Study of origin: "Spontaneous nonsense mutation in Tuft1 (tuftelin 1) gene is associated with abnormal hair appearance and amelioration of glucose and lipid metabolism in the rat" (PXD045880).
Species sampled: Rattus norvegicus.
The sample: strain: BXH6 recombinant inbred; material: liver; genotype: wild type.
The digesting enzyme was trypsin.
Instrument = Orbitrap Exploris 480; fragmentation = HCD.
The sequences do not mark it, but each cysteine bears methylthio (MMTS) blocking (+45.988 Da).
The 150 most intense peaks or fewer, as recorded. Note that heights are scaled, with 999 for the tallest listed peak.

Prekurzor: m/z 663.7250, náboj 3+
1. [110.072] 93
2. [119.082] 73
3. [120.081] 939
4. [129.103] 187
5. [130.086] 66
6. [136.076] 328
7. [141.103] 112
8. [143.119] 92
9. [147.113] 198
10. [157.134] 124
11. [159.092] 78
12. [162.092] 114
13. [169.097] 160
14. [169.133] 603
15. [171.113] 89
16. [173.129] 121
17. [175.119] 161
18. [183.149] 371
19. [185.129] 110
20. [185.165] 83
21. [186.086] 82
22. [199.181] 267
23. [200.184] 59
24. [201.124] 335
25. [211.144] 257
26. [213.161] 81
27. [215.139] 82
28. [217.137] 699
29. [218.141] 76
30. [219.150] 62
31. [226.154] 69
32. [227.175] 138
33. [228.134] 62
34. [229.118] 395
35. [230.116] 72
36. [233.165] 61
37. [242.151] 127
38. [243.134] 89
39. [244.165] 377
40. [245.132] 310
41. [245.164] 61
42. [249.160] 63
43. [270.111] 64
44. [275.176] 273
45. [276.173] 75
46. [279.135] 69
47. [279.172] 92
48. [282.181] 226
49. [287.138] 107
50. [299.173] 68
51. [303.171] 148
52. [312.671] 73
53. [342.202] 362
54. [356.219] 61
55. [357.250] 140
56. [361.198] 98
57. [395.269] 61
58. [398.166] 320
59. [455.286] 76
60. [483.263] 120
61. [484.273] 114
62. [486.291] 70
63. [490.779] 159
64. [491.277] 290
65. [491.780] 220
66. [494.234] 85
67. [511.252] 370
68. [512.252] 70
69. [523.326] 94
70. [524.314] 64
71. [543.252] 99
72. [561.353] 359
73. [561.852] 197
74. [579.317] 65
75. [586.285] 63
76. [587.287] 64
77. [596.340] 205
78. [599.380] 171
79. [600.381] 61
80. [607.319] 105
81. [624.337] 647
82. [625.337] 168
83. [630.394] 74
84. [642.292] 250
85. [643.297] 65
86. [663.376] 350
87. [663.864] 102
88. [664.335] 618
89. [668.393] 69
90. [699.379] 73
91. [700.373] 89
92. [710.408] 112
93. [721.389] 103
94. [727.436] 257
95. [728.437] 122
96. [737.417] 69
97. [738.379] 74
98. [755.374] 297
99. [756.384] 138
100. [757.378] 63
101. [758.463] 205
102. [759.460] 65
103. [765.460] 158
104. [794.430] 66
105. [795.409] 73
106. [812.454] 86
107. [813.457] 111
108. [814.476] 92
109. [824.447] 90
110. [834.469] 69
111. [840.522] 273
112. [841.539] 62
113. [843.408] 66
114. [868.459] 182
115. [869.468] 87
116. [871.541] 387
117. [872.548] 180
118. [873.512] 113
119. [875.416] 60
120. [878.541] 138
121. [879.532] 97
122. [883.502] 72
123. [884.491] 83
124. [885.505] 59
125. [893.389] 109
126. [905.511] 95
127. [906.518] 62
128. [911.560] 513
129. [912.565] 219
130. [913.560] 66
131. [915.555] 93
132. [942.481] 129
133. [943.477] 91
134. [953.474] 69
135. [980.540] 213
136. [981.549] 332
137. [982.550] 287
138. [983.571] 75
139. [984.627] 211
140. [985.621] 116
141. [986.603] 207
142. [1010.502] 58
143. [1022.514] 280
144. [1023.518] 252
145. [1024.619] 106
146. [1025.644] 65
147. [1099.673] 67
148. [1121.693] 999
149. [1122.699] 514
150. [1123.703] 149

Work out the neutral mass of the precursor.
1988.153 Da [(m/z − 1.00728) × 3].

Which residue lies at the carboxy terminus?
K = lysine.

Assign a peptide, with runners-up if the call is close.
LMPDGQLLPIAIQLELPK
Conf.: high

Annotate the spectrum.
[(147.113, "y1"), (244.165, "y2"), (357.250, "y3"), (486.291, "y4"), (599.380, "y5"), (727.436, "y6"), (840.522, "y7"), (911.560, "y8"), (1121.693, "y10"), (561.353, "y10++"), (245.132, "b2"), (642.292, "b6"), (755.374, "b7"), (868.459, "b8"), (129.103, "y1-H2O"), (130.086, "y1-NH3"), (226.154, "y2-H2O"), (710.408, "y6-NH3"), (758.463, "y14-NH3++"), (217.137, "a2"), (270.111, "internal PDG"), (282.181, "internal PIA"), (299.173, "internal GQL"), (356.219, "internal LEL"), (395.269, "internal LPIA"), (398.166, "internal PDGQ"), (511.252, "internal PDGQL"), (523.326, "internal PIAIQ"), (624.337, "internal PDGQLL"), (218.141, "a2 13C"), (512.252, "internal PDGQL 13C"), (561.852, "y10++ 13C"), (600.381, "y5 13C"), (625.337, "internal PDGQLL 13C"), (643.297, "b6 13C"), (728.437, "y6 13C"), (756.384, "b7 13C"), (869.468, "b8 13C"), (912.565, "y8 13C"), (1122.699, "y10 13C"), (1123.703, "y10 13C2")]